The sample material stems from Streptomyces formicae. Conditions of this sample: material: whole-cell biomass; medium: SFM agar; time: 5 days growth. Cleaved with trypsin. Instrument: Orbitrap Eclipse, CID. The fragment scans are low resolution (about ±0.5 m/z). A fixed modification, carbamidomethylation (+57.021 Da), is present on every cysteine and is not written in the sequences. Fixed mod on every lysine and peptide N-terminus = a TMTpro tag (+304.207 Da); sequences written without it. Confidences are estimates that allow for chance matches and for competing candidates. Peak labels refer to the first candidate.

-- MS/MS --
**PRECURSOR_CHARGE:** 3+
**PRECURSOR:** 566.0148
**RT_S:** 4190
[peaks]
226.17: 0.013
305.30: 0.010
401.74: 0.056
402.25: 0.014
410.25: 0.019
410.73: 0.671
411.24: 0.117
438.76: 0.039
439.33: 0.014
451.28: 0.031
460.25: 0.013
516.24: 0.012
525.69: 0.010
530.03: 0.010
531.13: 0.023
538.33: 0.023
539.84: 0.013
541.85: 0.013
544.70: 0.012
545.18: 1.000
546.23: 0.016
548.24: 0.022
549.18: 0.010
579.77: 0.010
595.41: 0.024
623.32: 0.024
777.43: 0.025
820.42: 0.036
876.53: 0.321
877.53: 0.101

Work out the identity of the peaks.
y1 (451.28); y2 (538.33); y3 (595.41); y5 (820.42); y5^2 (410.73); b4 (777.43); b5 (876.53); b5^2 (438.76); b9^2 (623.32); y5-H2O^2 (401.74); b5 iso1 (877.53)

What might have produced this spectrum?
IVPYVPQGSK (prob. 99%)